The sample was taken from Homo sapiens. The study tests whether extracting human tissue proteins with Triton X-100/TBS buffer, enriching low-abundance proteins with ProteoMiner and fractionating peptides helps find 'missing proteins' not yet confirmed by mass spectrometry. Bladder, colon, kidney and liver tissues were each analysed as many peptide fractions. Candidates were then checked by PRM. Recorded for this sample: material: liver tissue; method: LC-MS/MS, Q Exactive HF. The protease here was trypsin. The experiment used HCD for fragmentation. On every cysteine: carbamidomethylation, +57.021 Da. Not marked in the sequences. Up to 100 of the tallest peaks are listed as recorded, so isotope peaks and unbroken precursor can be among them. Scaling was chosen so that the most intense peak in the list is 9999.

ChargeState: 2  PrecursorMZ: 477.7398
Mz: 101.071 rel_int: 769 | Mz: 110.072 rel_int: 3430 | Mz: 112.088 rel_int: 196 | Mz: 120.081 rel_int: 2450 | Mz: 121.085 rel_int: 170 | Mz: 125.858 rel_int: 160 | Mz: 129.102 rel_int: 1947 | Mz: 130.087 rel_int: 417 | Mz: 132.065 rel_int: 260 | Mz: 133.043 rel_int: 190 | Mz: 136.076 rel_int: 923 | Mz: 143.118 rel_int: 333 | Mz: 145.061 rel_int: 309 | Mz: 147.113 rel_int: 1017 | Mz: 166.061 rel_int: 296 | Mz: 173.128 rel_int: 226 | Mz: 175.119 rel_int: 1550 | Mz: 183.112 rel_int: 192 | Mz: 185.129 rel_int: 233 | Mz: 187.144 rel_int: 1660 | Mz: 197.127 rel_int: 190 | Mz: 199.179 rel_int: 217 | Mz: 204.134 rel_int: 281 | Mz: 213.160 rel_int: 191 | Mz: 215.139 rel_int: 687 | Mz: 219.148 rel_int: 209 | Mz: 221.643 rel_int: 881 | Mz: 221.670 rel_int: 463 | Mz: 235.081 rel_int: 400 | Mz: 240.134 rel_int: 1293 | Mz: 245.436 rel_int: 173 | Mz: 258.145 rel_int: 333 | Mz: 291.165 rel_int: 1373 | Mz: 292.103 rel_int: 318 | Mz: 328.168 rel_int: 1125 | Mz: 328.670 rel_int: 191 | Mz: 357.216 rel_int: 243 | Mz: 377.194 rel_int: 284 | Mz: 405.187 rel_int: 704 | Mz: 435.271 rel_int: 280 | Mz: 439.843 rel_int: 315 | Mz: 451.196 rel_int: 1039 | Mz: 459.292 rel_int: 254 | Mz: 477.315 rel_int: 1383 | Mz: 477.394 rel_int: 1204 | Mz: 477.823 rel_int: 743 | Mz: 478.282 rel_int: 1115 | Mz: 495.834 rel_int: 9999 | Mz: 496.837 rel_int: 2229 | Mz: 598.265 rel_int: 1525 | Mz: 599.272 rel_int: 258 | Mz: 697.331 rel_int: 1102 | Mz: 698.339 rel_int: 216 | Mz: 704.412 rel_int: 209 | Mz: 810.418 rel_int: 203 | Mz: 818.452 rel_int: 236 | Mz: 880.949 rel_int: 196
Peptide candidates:
- (carb)-TLVFCSGK (very strong, 99%)
Modifications: carbamylation on the N-terminus
Theoretical neutral mass: 953.4641 Da
Precursor error: +1.0 ppm
Bond coverage: 7 of 7
From protein: 2-oxoadipate dehydrogenase complex component E1 (DHTKD1, Q96HY7)
Protein's organism: Homo sapiens
Observed mass: 953.465 Da
Order taken from the database: none
Identified fragments: 147.11: y(1), 204.13: y(2), 291.17: y(3), 451.20: y(4), 598.27: y(5), 697.33: y(6), 810.42: y(7), 145.06: b(1), 258.15: b(2), 357.22: b(3), 129.10: y(1)-H2O, 130.09: y(1)-NH3, 240.13: b(2)-H2O, 120.08: immonium F, 133.04: immonium C(cam), 121.09: immonium F+i, 599.27: y(5)+i, 698.34: y(6)+i